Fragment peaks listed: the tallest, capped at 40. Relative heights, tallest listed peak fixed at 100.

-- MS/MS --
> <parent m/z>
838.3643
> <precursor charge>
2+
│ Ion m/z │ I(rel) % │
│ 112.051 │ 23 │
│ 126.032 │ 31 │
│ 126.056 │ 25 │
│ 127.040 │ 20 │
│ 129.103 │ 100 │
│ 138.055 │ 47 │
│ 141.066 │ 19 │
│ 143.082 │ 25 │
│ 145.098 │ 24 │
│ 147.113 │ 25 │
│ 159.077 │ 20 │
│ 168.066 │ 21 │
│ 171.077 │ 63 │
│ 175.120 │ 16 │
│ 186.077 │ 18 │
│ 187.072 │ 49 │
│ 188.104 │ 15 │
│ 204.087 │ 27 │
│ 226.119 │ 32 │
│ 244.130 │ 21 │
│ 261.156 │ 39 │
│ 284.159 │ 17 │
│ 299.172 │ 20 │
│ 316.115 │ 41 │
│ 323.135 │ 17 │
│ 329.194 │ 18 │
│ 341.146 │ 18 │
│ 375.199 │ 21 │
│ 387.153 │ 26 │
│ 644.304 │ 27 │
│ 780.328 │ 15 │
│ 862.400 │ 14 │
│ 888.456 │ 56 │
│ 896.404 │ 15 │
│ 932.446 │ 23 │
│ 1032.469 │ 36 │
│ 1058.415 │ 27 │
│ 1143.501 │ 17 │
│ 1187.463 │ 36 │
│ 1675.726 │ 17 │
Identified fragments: 147.113 [y1 +K], 261.156 [y2 +N], 896.404 [y7], 187.072 [b2 +AD], 316.115 [b3 +E], 387.153 [b4 +A], 780.328 [b7 +QQH], 1058.415 [b9 +YD], 1187.463 [b10 +E], 129.103 [y1-H2O], 244.130 [y2-NH3], 1143.501 [y9-H2O], 159.077 [a2], 1675.726 [p]
Putative IDs:
  ADEAQQHYDEIN(deam)NK (confidence 0.55)
  ADEAQQHYDEINNK as its M+1 isotope (confidence 0.30)
A deamidated peptide is hard to tell from a heavier isotope of the unmodified one.
Protein match: Tropomyosin (A0A913Y901)
Protein's organism: Exaiptasia diaphana
Measured neutral mass: 1674.714 Da

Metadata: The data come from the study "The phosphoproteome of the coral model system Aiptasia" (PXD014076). Source organism: Exaiptasia diaphana. The sample: material: whole anemones; extract: TiO2 phosphopeptide enrichment after high pH fractionation. Proteins were proteolysed with trypsin. Fragment m/z values are singly charged equivalents where a charge could be assigned, and as recorded otherwise.